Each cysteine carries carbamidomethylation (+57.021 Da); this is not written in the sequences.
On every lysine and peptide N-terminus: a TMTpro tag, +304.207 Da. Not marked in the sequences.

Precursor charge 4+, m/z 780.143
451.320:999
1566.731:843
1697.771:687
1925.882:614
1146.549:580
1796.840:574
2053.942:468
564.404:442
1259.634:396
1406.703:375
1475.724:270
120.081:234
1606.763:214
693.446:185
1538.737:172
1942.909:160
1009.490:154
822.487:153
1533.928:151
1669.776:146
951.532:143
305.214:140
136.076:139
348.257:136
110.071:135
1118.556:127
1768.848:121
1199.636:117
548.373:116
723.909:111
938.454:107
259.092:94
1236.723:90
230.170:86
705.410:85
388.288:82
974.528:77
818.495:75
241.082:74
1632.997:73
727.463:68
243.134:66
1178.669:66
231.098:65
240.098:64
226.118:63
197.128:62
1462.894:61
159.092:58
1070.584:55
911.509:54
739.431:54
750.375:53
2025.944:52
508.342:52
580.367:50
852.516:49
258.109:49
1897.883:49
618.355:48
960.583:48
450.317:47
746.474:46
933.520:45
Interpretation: FQQDDAHIFCMVEQIEEEIK
Reliability: 99%
Calculated mass: 3116.5444 Da; Explained intensity: 74%; Backbone bonds with an ion: 15 of 19; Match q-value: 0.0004; Precursor neutral mass: 3116.543 Da; Order taken from the database: F1-D5
Marked peaks: 110.071: Imm-H; 120.081: Imm-F; 231.098: internal EE-CO; 240.098: internal EQ-H2O; 241.082: internal EE-H2O; 243.134: internal IE; 258.109: internal EQ; 259.092: internal EE; 305.214: whole tag; 451.320: y1; 564.404: y2; 693.446: y3; 822.487: y4; 933.520: y5-H2O; 938.454: b5; 951.532: y5; 1009.490: b6; 1118.556: a7; 1146.549: b7; 1259.634: b8; 1406.703: b9; 1538.737: a10; 1566.731: b10; 1669.776: a11; 1697.771: b11; 1768.848: a12; 1796.840: b12; 1897.883: a13; 1925.882: b13; 2025.944: a14; 2053.942: b14

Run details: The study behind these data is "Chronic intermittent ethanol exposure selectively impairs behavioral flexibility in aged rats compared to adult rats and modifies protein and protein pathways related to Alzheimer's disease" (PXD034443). Biological source: Rattus norvegicus. Recorded for this sample: material: hippocampus; time: young adult (8 weeks old at start); tmt mix: ethanol gavage and water gavage rats; fraction: 18. Proteolysis was carried out with trypsin. Recorded on Q Exactive HF.